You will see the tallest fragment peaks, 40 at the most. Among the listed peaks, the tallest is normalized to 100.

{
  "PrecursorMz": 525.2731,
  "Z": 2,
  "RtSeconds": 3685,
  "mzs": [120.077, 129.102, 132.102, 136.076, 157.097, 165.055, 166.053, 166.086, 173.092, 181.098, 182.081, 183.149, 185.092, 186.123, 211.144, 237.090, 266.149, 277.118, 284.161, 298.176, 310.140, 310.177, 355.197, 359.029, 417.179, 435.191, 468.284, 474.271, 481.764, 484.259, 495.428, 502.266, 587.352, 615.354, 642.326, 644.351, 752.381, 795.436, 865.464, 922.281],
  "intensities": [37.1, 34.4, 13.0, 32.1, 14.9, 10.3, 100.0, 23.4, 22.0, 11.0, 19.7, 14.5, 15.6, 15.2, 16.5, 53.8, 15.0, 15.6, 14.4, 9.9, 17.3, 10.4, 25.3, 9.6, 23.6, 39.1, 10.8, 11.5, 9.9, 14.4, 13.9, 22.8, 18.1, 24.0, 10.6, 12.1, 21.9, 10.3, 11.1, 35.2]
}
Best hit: LPSVAFPTAM[Oxidation] (near certain)
PTMs: oxidation on M10
Theoretical neutral mass: 1048.5263 Da
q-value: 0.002
Protein: Neurogenic locus notch homolog protein 2 (NOTCH2, Q04721)
Annotation:
y1 166.05
y2 237.09
y4 435.19
int(PSVA) 355.20
b6 615.35
y4-H2O 417.18
int(PSVAF) 502.27
y2-CH4SO 173.09
a6 587.35
b2 211.14
int(PSV-H2O) 266.15
a2 183.15
int(PSV) 284.16
b5 468.28
b8-H2O 795.44
b3 298.18

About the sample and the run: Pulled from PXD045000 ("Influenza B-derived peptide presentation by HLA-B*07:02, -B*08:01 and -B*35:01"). This one is from Homo sapiens. Recorded for this sample: strain: C1R.B*35:01; material: B-lymphoblastoid cells; genotype: transfected with HLA-B*35:01; treatment: uninfected; extract: HLA class I peptides immunopurified with W6/32 antibody; fraction: pool 7. The spectra come from peptides that were not subjected to protease digestion. The experiment used Q Exactive as its mass spectrometer.